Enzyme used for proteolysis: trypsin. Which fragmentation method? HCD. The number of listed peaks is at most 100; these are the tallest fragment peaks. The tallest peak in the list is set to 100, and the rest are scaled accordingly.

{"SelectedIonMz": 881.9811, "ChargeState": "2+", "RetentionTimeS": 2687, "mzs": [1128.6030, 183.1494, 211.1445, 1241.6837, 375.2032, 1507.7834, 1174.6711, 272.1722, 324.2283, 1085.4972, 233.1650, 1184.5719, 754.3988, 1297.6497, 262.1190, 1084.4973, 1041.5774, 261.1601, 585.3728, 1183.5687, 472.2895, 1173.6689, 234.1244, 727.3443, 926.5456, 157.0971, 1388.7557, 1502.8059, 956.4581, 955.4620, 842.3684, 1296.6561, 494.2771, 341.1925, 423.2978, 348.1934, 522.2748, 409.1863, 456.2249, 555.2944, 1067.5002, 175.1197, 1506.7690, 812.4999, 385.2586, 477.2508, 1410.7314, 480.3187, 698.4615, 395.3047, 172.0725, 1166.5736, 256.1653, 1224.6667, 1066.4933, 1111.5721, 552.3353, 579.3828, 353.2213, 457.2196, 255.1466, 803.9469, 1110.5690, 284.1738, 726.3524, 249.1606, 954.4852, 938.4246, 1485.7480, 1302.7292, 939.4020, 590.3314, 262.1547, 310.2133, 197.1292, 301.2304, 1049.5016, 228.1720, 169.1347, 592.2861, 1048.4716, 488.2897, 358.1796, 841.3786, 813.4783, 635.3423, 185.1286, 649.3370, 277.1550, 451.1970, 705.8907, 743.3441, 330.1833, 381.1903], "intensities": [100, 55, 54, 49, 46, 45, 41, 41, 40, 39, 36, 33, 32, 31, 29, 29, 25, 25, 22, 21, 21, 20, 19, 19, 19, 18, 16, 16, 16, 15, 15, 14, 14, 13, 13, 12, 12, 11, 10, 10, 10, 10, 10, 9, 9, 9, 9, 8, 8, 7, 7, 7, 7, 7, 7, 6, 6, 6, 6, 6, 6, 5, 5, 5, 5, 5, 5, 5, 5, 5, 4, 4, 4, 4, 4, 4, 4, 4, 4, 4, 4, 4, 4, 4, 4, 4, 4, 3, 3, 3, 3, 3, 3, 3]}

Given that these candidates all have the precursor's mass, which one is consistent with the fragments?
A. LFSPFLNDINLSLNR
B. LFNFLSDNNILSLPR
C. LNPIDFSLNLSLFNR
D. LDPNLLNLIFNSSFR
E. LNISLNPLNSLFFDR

Option: B; peptide: LFNFLSDNNILSLPR. Tally of matched b and y ions: 4 for A, 16 for B, 1 for C, 1 for D and 1 for E.

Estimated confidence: 0.99
Peak assignments: y10 1128.60 | y11 1241.68 | b3 375.20 | y2 272.17 | a2 233.17 | y9 1041.58 | b2 261.16 | y5 585.37 | y4 472.29 | y8 926.55 | y12 1388.76 | y13 1502.81 | a4 494.28 | internal-FLS 348.19 | b4 522.27 | internal-FNF 409.19 | y1 175.12 | y7 812.50 | y3 385.26 | y6 698.46 | y11-NH3 1224.67 | y10-NH3 1111.57 | y2-NH3 255.15 | b9-NH3 1048.47 | b3-NH3 358.18 | internal-FLS-H2O 330.18